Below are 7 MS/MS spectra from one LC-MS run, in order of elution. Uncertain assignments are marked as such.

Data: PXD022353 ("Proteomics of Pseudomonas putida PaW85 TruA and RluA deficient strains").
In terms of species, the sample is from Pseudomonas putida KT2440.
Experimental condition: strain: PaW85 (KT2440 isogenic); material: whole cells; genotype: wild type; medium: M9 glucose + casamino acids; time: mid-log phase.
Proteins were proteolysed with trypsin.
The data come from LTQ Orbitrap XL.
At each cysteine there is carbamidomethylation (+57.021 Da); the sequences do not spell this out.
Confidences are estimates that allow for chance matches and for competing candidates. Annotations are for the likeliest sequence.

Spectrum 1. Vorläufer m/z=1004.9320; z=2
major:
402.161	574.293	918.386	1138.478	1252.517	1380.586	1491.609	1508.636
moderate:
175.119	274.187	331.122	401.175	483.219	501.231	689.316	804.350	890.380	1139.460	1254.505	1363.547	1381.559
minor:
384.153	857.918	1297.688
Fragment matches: 175.119 y1; 274.187 y2; 331.122 b3; 384.153 b4-H2O; 402.161 b4; 483.219 b5-H2O; 501.231 b5; 574.293 y5; 689.316 y6; 804.350 y7; 918.386 y8; 1138.478 y10; 1252.517 y11; 1363.547 y12-NH3; 1380.586 y12; 1491.609 y13-NH3; 1508.636 y13
Leading candidate: TN[+0.9840]NAVQQNGYNDDGNEVR
How sure: 65%
Alternatives: TNN[+0.9840]AVQQNGYNDDGNEVR (35%)
The peaks do not settle the modification site.

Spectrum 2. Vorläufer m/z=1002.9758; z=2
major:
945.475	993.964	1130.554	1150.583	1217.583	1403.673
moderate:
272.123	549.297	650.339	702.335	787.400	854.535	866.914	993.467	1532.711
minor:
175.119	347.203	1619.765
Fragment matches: 175.119 y1; 272.123 b3; 347.203 y3; 549.297 y5; 650.339 y6; 702.335 y13^2+; 787.400 y7; 866.914 y16^2+; 945.475 y9; 993.467 prec-H2O^2+; 993.964 prec-NH3^2+; 1130.554 y11; 1217.583 y12; 1403.673 y13; 1532.711 y14
Leading candidate: VGDLSEWSGQGTHTTTTAR via the M+1 peak
How sure: 99%
Modified residues: none; Formula: C83H130N26O32; Monoisotopic mass: 2002.9344 Da; Cleavages seen: 11 of 18

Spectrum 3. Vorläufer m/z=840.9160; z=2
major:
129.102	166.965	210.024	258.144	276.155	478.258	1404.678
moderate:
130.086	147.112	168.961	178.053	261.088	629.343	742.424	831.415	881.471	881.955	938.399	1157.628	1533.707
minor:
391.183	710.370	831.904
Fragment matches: 129.102 y1-H2O; 130.086 y1-NH3; 147.112 y1; 258.144 y2-H2O; 261.088 b2; 276.155 y2; 391.183 y3; 629.343 b5; 710.370 y12^2+; 742.424 b6; 831.415 prec-H2O^2+; 831.904 prec-NH3^2+; 938.399 y8; 1404.678 b12; 1533.707 b13
Leading candidate: MEVIRLPGYTEDEK via the M+1 peak
How sure: 90%
Modified residues: none; Formula: C73H118N18O25S; Monoisotopic mass: 1678.8236 Da; Cleavages seen: 6 of 13

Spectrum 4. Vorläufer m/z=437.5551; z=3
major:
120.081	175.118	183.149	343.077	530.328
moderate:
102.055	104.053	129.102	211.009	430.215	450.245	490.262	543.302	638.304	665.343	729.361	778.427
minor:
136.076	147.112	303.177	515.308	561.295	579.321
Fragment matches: 102.055 E immonium; 104.053 M immonium; 120.081 F immonium; 175.118 y1; 303.177 y2; 430.215 b3; 450.245 y3; 515.308 a4; 543.302 b4; 638.304 y5; 729.361 b6
Leading candidate: RWSIEGMFQR via the M+1 peak
How sure: 99%
Modified residues: none; Formula: C58H88N18O15S; Monoisotopic mass: 1308.6397 Da; Cleavages seen: 7 of 9

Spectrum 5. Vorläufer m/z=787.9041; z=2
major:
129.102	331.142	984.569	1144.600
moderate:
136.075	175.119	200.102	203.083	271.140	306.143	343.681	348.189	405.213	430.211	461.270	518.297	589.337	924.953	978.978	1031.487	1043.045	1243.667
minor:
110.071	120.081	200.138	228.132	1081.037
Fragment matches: 129.102 y1-H2O; 200.102 int. AQ; 200.138 int. QV-CO; 203.083 b2; 228.132 int. QV; 331.142 b3; 348.189 y3; 430.211 b4; 461.270 y4; 984.569 y9; 1144.600 y10; 1243.667 y11
Leading candidate: MAQVCPEALLLSNK via the M+1 peak
How sure: 90%
Modified residues: only the fixed ones; Formula: C67H116N18O21S2; Monoisotopic mass: 1572.8004 Da; Cleavages seen: 6 of 13

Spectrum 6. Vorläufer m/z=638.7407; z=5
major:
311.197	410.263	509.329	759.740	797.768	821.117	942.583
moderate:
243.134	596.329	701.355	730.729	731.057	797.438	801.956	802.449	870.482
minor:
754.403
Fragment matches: 243.134 b2; 596.329 y9^2+; 730.729 y18^3+; 731.057 y18^3+ iso1; 759.740 y19^3+; 797.438 y20^3+; 797.768 y20^3+ iso1; 801.956 y13^2+; 821.117 y21^3+; 870.482 y14^2+
Leading candidate: LEAGDEIAISALEHHANLLPWQQLAHRR via the M+1 peak
How sure: 90%
Modified residues: none; Formula: C141H222N44O41; Monoisotopic mass: 3187.6639 Da; Cleavages seen: 8 of 27

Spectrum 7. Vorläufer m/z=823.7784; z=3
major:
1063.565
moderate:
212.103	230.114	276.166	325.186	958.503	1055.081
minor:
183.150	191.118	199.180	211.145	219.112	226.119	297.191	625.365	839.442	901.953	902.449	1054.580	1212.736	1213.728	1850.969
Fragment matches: 183.150 int. IP-CO; 211.145 int. IP; 212.103 b3-H2O; 230.114 b3; 276.166 y2; 325.186 b4-H2O; 901.953 y16^2+; 902.449 y16^2+ iso1; 958.503 y17^2+; 1063.565 y19^2+
Leading candidate: GATIPILDLSMATGLRPLQEDTR via the M+1 peak
How sure: 60%
Alternatives: anything else (40%)